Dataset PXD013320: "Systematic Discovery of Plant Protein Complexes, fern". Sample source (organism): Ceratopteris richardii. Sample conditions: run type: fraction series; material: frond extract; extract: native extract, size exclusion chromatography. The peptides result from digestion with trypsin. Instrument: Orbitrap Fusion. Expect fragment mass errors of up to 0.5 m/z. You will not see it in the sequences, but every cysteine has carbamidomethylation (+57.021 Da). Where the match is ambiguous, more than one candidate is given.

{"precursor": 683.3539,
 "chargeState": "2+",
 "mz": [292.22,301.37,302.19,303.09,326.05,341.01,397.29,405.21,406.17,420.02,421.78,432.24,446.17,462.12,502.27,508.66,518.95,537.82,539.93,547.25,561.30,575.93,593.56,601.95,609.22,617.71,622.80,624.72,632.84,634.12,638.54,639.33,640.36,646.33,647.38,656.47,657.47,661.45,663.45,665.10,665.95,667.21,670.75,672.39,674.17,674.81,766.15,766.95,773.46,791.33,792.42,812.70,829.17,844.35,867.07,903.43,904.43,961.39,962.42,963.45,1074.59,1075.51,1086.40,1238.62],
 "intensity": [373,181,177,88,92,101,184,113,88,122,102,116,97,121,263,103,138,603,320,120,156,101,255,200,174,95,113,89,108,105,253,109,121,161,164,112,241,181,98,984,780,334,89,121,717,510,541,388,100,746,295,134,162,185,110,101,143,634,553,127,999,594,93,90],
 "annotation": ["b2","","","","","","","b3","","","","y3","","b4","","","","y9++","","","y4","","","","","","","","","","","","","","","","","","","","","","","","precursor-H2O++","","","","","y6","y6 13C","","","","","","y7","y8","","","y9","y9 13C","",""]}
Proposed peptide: YQLGITEEERK - 0.99
Calculated mass: 1364.6936 Da
Bonds covered: 6 of 10
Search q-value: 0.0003
Precursor neutral mass: 1364.693 Da
Stretches of unproven order: Y1-Q2, T6-E7, E9-K11